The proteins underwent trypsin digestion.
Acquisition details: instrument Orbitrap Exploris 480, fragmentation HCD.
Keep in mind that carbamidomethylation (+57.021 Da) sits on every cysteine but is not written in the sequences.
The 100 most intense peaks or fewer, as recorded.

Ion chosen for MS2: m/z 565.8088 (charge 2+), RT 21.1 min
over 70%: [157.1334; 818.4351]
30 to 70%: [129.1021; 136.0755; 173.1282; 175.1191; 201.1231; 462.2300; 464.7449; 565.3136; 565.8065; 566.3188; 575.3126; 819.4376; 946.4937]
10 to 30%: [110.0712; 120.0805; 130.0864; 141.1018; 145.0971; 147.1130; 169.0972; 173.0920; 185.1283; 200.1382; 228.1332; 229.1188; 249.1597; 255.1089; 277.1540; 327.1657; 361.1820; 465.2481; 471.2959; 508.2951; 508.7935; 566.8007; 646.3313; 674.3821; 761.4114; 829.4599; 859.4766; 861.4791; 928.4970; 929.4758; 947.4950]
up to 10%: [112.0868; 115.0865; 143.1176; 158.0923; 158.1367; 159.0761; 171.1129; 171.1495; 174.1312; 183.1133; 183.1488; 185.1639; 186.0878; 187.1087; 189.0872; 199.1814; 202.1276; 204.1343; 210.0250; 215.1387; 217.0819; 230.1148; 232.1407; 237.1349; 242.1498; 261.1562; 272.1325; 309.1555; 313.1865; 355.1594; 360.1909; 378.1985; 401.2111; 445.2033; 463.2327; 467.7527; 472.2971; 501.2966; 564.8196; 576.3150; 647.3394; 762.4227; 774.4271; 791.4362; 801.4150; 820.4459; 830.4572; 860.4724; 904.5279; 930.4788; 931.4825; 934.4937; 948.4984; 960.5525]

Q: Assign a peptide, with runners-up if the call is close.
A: AIQGSVLTGER
P(correct): 99%

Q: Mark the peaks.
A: [(157.13, "a2"), (818.44, "y8"), (946.49, "y9"), (565.81, "precursor 2+"), (175.12, "y1"), (464.74, "y9-H2O 2+"), (575.31, "y5"), (462.23, "y4"), (819.44, "y8 M+1"), (185.13, "b2"), (929.48, "y9-NH3"), (947.50, "y9 M+1"), (761.41, "y7"), (465.25, "y9-H2O 2+ M+1"), (674.38, "y6"), (169.10, "internal SV-H2O"), (361.18, "y3"), (186.09, "internal QG"), (576.32, "y5 M+1"), (158.09, "y1-NH3"), (930.48, "y9-NH3 M+1"), (242.15, "internal IQ"), (158.14, "a2 M+1"), (801.42, "y8-NH3"), (820.45, "y8 M+2"), (463.23, "y4 M+1"), (215.14, "internal LT"), (948.50, "y9 M+2"), (187.11, "internal SV"), (313.19, "b3"), (931.48, "y9-NH3 M+2"), (401.21, "y8-NH3 2+"), (112.09, "immonium R-NH3"), (159.08, "internal TG"), (445.20, "y4-NH3")]

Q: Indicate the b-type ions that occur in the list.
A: b2 and b3.